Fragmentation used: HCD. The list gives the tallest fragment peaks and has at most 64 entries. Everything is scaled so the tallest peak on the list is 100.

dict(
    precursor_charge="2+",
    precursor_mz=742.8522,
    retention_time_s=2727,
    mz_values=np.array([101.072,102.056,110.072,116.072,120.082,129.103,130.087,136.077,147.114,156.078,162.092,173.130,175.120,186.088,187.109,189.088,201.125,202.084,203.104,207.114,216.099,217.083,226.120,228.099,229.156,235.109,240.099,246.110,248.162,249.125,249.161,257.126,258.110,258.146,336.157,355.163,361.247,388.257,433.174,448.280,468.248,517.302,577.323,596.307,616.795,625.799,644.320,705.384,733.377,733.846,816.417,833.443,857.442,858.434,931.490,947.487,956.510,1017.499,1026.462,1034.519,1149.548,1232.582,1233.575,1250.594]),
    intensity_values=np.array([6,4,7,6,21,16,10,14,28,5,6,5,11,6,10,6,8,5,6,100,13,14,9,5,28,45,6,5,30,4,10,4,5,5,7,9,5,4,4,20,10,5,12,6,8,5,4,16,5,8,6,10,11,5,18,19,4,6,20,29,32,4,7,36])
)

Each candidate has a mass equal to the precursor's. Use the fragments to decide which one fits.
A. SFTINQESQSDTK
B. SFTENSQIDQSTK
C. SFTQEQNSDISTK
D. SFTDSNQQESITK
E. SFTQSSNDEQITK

D, namely SFTDSNQQESITK. Number of matched b and y ions: 7 for A, 7 for B, 8 for C, 14 for D and 9 for E.

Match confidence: high
Explained peaks: 207.114 -> a2, 235.109 -> b2, 1250.594 -> y11, 1149.548 -> y10, 248.162 -> y2, 1034.519 -> y9, 147.114 -> y1, 120.082 -> immonium F, 448.280 -> y4, 947.487 -> y8, 705.384 -> y6, 129.103 -> y1-H2O, 217.083 -> internal TD, 577.323 -> y5, 130.087 -> y1-NH3, 833.443 -> y7, 201.125 -> internal SI, 733.846 -> precursor-H2O²⁺, 616.795 -> y11-H2O²⁺, 1233.575 -> y11-NH3, 336.157 -> b3, 240.099 -> internal QE-H2O, 1017.499 -> y9-NH3, 816.417 -> y7-NH3, 189.088 -> internal TD-CO, 101.072 -> immonium Q, 202.084 -> internal SN, 173.130 -> internal SI-CO, 361.247 -> y3, 258.110 -> internal QE, 625.799 -> y11²⁺, 433.174 -> b4-H2O, 102.056 -> immonium E, 257.126 -> internal QQ, 1232.582 -> y11-H2O, 249.125 -> internal FT